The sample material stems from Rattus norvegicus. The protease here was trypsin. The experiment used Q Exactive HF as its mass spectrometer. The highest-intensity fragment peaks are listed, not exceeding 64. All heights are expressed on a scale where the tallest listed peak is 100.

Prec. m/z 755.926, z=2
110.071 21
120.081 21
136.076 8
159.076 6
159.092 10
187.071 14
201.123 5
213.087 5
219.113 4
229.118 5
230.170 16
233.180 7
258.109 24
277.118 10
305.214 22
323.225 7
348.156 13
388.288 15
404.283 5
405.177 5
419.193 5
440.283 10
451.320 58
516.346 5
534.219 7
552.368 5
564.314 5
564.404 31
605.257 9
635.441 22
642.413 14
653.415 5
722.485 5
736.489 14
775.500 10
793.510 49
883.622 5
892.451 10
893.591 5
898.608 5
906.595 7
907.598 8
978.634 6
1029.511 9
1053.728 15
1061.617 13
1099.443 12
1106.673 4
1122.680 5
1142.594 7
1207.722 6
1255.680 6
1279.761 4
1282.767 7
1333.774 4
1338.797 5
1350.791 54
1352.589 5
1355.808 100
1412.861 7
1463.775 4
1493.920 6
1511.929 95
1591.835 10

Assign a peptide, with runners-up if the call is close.
DAAFEALGTALK[TMTpro] (confident)

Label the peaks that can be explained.
m/z 120.081: imm F
m/z 159.076: a2
m/z 187.071: b2
m/z 258.109: b3
m/z 305.214: cleaved tag
m/z 348.156: int(AFE)
m/z 405.177: b4
m/z 419.193: int(AAFE)
m/z 451.320: y1
m/z 534.219: b5
m/z 564.404: y2
m/z 605.257: b6
m/z 635.441: y3
m/z 736.489: y4
m/z 775.500: y5-H2O
m/z 793.510: y5
m/z 906.595: y6
m/z 1106.673: y8

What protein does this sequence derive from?
Cytoskeleton-associated protein 5 (Ckap5, A0A8I6ALB1), residues 457 to 468.

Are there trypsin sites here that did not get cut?
No site was missed.